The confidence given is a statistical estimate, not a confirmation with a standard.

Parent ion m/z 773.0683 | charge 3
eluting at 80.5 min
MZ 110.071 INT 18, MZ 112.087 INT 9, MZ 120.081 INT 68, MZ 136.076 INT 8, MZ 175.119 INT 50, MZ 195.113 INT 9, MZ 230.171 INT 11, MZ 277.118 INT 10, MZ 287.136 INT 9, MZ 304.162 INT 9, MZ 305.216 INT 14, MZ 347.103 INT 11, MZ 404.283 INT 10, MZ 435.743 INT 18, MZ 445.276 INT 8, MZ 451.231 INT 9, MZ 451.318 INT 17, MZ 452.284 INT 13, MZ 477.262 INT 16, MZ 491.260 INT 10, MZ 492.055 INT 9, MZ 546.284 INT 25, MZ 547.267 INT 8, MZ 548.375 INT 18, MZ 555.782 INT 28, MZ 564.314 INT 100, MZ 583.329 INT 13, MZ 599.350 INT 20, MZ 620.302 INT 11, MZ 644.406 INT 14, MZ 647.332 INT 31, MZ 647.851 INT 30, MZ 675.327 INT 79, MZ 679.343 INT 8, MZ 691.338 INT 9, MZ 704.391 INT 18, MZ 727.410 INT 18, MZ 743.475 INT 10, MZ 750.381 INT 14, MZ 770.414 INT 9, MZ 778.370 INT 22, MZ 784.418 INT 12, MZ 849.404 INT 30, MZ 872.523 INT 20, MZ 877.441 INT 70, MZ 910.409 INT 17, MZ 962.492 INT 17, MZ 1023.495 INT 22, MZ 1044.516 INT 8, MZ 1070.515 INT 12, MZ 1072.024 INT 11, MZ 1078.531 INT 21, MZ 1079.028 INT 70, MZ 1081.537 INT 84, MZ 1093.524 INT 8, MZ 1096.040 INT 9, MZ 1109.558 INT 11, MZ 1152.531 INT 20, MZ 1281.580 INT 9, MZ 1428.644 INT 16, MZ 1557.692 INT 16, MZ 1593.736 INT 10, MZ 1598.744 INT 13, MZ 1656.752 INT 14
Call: [+304.2071]-VTRVEFEELC[+57.0215]ADLFER
Estimated confidence: firm, 99%
Modifications: a TMTpro tag on the N-terminus and carbamidomethylation on C10; Calculated monoisotopic mass: 2316.1745 Da; Error: +3.7 ppm; Explained intensity: 47%; Backbone bonds with an ion: 14 of 15; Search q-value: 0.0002; Protein match: Hypoxia up-regulated protein 1 (HYOU1, Q9Y4L1); Neutral mass: 2316.183 Da; Order taken from the database: T2-R3
Annotation:
y4	564.314
b12++	877.441
immonium F	120.081
y1	175.119
b8++	647.851
y8	1023.495
b5-NH3	872.523
y9	1152.531
b9++	704.391
y7	910.409
y12	1557.692
y11	1428.644
whole tag	305.216
y6	750.381
b3-NH3	644.406
y13	1656.752
b7++	583.329
b10++	784.418
internal C[+57.0215]AD	347.103
internal EF	277.118
b4-NH3	743.475
b1	404.283
immonium R-NH3	112.087
y2-NH3	287.136
y10	1281.580
y3	451.231
y2	304.162
y5	679.343
b5++	445.276

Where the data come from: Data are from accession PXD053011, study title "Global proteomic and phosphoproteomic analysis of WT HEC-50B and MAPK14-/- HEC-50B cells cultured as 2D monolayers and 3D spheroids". The sample was taken from Homo sapiens. Sample details: strain: HEC-50B; material: cells; time: 12 days culture; extract: phosphopeptides (Fe-NTA enrichment); mixed conditions: wild type and MAPK14 knockout, 2D monolayer and 3D spheroid; fraction: 3. Proteolysis: trypsin. Fragmentation by HCD; spectra measured on Orbitrap Exploris 480.